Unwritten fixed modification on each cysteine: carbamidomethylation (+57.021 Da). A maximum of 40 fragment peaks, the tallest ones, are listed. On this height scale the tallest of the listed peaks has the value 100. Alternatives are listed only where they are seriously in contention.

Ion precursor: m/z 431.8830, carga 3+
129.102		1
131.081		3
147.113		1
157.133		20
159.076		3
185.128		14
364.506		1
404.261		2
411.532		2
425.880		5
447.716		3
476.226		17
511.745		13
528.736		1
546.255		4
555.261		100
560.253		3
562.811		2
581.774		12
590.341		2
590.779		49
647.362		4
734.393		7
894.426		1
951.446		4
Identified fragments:
y1 +K	147.113
y3 +TR	404.261
y4 +W	590.341
y5 +G	647.362
y6 +S	734.393
y7 +C	894.426
y7(2+)	447.716
y8 +G	951.446
y8(2+)	476.226
y9(2+) +A	511.745
y10(2+) +S	555.261
y11(2+) +A	590.779
b2 +LA	185.128
b6	560.253
y1-18	129.102
y10-18(2+)	546.255
y11-18(2+)	581.774
a2	157.133
precursor-18(3+)	425.880
int. AS-28	131.081
int. AS	159.076
Peptide: LASAGCSGWTRK (confident, 99%)
Mods: only the fixed ones | Formula: C54H88N18O17S | Error: -1.8 ppm | Share of listed intensity explained: 98% | Bonds covered: 10 of 11

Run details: Recorded for this sample: run type: standard. The peptide ions were fragmented by HCD. Origin: chemical peptide synthesis.